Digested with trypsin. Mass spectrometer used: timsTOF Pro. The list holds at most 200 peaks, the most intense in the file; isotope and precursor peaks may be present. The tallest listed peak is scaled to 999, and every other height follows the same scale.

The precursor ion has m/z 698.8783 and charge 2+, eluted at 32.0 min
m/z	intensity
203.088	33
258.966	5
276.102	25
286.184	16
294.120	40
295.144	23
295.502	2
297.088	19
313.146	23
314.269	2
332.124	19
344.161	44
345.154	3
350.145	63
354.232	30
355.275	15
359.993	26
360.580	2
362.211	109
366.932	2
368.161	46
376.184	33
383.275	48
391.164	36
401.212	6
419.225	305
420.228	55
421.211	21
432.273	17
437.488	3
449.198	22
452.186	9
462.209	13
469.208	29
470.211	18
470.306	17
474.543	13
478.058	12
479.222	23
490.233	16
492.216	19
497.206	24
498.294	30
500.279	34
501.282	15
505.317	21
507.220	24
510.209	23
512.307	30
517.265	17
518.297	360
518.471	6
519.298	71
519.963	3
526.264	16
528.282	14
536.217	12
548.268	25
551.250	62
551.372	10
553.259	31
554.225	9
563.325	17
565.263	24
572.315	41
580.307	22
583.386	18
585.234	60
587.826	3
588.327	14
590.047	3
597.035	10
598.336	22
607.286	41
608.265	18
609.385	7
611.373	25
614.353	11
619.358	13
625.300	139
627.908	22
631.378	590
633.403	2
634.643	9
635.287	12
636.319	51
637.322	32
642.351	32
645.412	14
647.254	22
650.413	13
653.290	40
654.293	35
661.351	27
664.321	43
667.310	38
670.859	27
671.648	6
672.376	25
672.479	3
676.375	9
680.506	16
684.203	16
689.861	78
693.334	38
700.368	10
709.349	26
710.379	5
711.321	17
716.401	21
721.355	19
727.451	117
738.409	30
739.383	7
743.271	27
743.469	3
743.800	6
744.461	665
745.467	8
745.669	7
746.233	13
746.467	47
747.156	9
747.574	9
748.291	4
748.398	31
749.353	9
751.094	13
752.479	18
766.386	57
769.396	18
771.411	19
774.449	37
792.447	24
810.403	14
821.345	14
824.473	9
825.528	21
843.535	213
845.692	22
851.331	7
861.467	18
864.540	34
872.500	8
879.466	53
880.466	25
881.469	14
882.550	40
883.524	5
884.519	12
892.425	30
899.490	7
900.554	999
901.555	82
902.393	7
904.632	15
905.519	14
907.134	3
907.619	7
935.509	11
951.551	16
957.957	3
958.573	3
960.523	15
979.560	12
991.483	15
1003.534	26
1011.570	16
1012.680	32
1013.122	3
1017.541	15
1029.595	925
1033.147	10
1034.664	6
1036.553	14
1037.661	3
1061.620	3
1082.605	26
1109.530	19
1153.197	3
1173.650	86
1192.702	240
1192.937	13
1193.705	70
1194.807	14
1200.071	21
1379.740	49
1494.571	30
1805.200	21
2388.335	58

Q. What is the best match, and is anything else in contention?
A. GFYEGVLLVGSQK - 99%

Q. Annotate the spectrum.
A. 362.211 y(3), 419.225 y(4), 518.297 y(5), 631.378 y(6), 744.461 y(7), 843.535 y(8), 900.554 y(9), 1029.595 y(10), 368.161 b(3), 497.206 b(4), 554.225 b(5), 653.290 b(6), 766.386 b(7), 879.466 b(8), 401.212 y(4)-H2O, 500.279 y(5)-H2O, 614.353 y(6)-NH3, 727.451 y(7)-NH3, 825.528 y(8)-H2O, 882.550 y(9)-H2O, 883.524 y(9)-NH3, 1011.570 y(10)-H2O, 587.826 y(11)-H2O++, 588.327 y(11)-NH3++, 661.351 y(12)-H2O++, 350.145 b(3)-H2O, 536.217 b(5)-H2O, 635.287 b(6)-H2O, 861.467 b(8)-H2O, 960.523 b(9)-H2O, 1017.541 b(10)-H2O, 469.208 a(4), 625.300 a(6), 689.861 prec-H2O++, 420.228 y(4) iso1, 470.211 a(4) iso1, 501.282 y(5)-H2O iso1, 519.298 y(5) iso1, 654.293 b(6) iso1, 745.467 y(7) iso1, 880.466 b(8) iso1, 881.469 b(8) iso2, 901.555 y(9) iso1

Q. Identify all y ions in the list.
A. y3, y4, y5, y6, y7, y8, y9 and y10.

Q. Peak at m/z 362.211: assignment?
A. The m/z 362.211 peak is y(3), meaning the last 3 residues (SQK), charge 1+.